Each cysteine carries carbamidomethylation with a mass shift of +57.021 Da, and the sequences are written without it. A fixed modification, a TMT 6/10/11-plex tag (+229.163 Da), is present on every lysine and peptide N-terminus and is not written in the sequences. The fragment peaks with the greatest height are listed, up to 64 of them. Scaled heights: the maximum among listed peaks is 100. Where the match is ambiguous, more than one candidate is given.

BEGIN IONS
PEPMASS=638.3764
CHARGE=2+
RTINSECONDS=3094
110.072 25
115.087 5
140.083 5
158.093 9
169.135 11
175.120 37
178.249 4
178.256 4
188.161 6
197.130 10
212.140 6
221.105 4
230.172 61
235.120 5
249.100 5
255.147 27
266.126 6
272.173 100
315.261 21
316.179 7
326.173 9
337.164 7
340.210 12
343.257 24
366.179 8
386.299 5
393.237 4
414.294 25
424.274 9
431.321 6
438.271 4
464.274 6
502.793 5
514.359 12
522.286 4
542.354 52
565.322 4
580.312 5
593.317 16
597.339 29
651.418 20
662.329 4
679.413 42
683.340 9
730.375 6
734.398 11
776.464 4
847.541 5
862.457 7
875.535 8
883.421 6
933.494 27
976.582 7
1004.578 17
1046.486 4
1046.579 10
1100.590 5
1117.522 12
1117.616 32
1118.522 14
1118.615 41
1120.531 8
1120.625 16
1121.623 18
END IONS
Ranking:
1. IAQHPVEPR | 99%
Modified residues: only the fixed ones | Monoisotopic mass: 1274.7298 Da | Mass error: +6.6 ppm | Bond coverage: 8 of 8 | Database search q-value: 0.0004 | Species: Desulfitobacterium hafniense | Order not fixed by the main ion series: none
Annotation: 110.072 = imm. H, 158.093 = y1-NH3, 169.135 = int PV-CO, 175.120 = y1, 197.130 = int PV, 230.172 = tag ion, 235.120 = int HP, 255.147 = y2-NH3, 266.126 = int QH, 272.173 = y2, 315.261 = a1, 326.173 = int PVE, 337.164 = int AQH, 340.210 = b4++, 343.257 = b1, 386.299 = a2, 414.294 = b2, 438.271 = b6++, 502.793 = b7++, 514.359 = a3, 542.354 = b3, 580.312 = y5-NH3, 597.339 = y5, 651.418 = a4, 679.413 = b4, 734.398 = y6, 776.464 = b5, 847.541 = a6, 862.457 = y7, 875.535 = b6, 933.494 = y8, 976.582 = a7, 1004.578 = b7
Likely co-fragmented peptide: YAEHQGWR (2+, m/z 638.33): 464.274 = b2, 593.317 = b3, 683.340 = y5, 730.375 = b4, 883.421 = y7

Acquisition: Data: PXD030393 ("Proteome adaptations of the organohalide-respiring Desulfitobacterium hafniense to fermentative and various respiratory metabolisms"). The biological source of the sample is Desulfitobacterium hafniense DCB-2. The sample: strain: DCB-2; material: cells; extract: OFF-Gel peptide fraction; fraction: 09. The proteins had been digested by trypsin. Which instrument and fragmentation? Orbitrap Fusion Lumos and HCD.